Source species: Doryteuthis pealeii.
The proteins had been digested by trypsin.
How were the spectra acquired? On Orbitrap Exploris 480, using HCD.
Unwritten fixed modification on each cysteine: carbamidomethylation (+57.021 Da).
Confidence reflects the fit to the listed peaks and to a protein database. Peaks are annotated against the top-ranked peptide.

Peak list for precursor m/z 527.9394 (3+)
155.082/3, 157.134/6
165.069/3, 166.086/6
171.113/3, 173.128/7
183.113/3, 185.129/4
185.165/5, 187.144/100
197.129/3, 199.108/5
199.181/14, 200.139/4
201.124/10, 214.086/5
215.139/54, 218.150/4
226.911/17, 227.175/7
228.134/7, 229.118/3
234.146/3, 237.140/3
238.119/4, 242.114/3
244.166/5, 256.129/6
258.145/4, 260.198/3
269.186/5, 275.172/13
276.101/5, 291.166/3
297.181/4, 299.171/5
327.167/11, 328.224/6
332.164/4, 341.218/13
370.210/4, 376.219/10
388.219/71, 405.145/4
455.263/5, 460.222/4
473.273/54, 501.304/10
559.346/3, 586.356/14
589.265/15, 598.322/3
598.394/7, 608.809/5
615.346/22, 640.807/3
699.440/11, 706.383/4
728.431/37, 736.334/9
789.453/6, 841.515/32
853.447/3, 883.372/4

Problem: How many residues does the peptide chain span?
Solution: 14 amino acid residues.

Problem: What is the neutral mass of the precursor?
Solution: It is 1580.796 Da, since (m/z − 1.00728) × 3 gives that value.

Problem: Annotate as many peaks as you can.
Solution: y2 +AK 218.150, y3 +G 275.172, y4 +T 376.219, y5 +P 473.273, y5²⁺ 237.140, y6 +L 586.356, y7 +I 699.440, b2 +LA 185.129, b3 +M(ox) 332.164, b4 +Q 460.222, b5 +E 589.265, b6 +F 736.334, b7 +M(ox) 883.372, y2-H2O 200.139, y2-NH3 201.124, y3-NH3 258.145, y5-H2O 455.263, y5-H2O²⁺ 228.134, y7-H2O²⁺ 341.218, a2 157.134, int PTG-H2O 238.119, int PTG 256.129, int PTGA 327.167, int M(ox)QE 405.145

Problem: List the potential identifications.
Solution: {"LAM(ox)QEFM(ox)ILPTGAK": 0.99}

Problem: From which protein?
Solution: Enolase (O02654), residues 163 to 176.

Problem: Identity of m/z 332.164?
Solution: Ion: b3. m/z: 332.164. Corresponds to the first 3 residues (LAM), charge 1+.

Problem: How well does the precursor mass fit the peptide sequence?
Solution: The calculated value is m/z 527.9387, and the resulting error is +1.3 ppm.